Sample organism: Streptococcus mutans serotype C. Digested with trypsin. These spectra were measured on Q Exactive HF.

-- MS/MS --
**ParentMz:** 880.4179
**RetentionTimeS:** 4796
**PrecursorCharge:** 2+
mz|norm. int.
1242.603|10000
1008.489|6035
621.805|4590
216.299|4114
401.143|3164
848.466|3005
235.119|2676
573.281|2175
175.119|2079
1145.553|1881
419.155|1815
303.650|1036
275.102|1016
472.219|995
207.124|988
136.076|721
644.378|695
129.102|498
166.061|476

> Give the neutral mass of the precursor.
(m/z − 1.00728) × 2 = 1758.821 Da.

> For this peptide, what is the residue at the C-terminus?
R, arginine.

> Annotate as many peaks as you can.
136.076 immonium Y | 175.119 y1 | 207.124 int(PH-CO) | 235.119 int(PH) | 275.102 b2 | 401.143 b4-H2O | 419.155 b4 | 573.281 y10(2+) | 621.805 y11(2+) | 644.378 y6 | 848.466 y8 | 1008.489 y9 | 1145.553 y10 | 1242.603 y11

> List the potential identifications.
(-17.03)-QYGSVPHC(+57.02)GFGLGLER
Assignment confidence: 0.99

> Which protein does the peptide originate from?
Asparagine--tRNA ligase (asnS, Q8DTM2), residues 407 to 422.